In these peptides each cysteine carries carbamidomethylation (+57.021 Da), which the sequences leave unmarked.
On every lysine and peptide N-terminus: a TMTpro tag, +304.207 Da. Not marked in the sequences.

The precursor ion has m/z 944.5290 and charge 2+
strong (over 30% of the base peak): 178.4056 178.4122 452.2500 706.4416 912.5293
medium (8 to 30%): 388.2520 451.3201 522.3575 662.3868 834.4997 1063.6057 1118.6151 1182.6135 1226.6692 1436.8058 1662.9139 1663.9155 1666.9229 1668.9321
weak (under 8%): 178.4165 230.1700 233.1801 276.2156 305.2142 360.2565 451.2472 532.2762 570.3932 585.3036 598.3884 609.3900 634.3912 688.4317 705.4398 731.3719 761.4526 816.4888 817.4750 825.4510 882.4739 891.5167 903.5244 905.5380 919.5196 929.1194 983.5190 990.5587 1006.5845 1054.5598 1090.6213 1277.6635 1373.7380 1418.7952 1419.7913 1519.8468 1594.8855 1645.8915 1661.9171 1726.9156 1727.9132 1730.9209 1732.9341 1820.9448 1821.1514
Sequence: M(+15.99)PIYGTAQPSAK
Confidence: secure
Close rivals: nothing close
Modified residues: oxidation on M1 | Chemical formula: C72[13C]14H140N16[15N]4O24S | Monoisotopic mass: 1887.0421 Da | Explained intensity: 55% | Bond coverage: 10 of 11 | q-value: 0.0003 | Precursor neutral mass: 1887.043 Da
What each peak is:
y1	451.3201
y2	522.3575
y3	609.3900
y4	706.4416
y5	834.4997
y6	905.5380
y7	1006.5845
y8	1063.6057
y9	1226.6692
y11	1436.8058
b1	452.2500
b3	662.3868
b4	825.4510
b5	882.4739
b6	983.5190
b7	1054.5598
b8	1182.6135
y4-H2O	688.4317
y5-H2O	816.4888
y5-NH3	817.4750
y11-H2O	1418.7952
y11-NH3	1419.7913
b3-CH4SO	598.3884
b4-CH4SO	761.4526
b6-CH4SO	919.5196
b7-CH4SO	990.5587
b8-CH4SO	1118.6151
b11-CH4SO	1373.7380
a3	634.3912
p-CH4SO++	912.5293
int PIYGT	532.2762
tag ion	305.2142

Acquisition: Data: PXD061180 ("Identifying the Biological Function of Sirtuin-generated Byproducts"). Sample source (organism): Homo sapiens. Experimental condition: strain: HCT116; material: cell lysate; extract: soluble fraction after 48-58 °C heat gradient; multiplexed treatments: water control, O-acetyl-ADP-ribose, ADP-ribose, nicotinamide, NAD, AMP (1 mM each). Proteins were proteolysed with trypsin. How were the spectra acquired? On Orbitrap Fusion Lumos, using HCD.